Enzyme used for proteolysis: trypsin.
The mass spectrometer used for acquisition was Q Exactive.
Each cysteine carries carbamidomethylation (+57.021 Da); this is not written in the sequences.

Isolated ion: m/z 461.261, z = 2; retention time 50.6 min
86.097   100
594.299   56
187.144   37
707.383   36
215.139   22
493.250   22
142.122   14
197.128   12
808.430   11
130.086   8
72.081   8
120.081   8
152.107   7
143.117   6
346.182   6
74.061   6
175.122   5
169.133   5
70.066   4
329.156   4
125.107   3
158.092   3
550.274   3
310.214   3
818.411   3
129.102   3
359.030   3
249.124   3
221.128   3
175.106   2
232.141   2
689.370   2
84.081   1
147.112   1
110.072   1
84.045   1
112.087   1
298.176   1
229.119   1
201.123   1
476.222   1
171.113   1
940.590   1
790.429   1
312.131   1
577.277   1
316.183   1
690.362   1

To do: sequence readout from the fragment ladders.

The uncharged mass of the precursor at m/z 461.261 (2+) is 920.507 Da.

Stepping through the y ions from the C-terminus, beginning from water plus a proton (19.018):
y1 175.122: +156.104 = R
y2 232.141: +57.019 = G
y3 346.182: +114.041 = N
y4 493.250: +147.068 = F
y5 594.299: +101.049 = T
y6 707.383: +113.084 = L/I
y7 808.430: +101.047 = T
How far from the last y ion to MH+? 113.08 = L/I

The peptide that matches is LTITFNGR, with a calculated mass of 920.508 Da. The ladders do not distinguish L from I.

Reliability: firm, 99%
Matched peaks:
| m/z | ion |
|---|---|
| 175.122 | y1 |
| 232.141 | y2 |
| 346.182 | y3 |
| 493.250 | y4 |
| 594.299 | y5 |
| 707.383 | y6 |
| 808.430 | y7 |
| 215.139 | b2 |
| 158.092 | y1-NH3 |
| 329.156 | y3-NH3 |
| 476.222 | y4-NH3 |
| 577.277 | y5-NH3 |
| 689.370 | y6-H2O |
| 690.362 | y6-NH3 |
| 197.128 | b2-H2O |
| 310.214 | b3-H2O |
| 187.144 | a2 |
| 221.128 | TF-CO internal |
| 249.124 | TF internal |
| 74.061 | T immonium |
| 86.097 | L/I immonium |
| 112.087 | R-NH3 immonium |
| 120.081 | F immonium |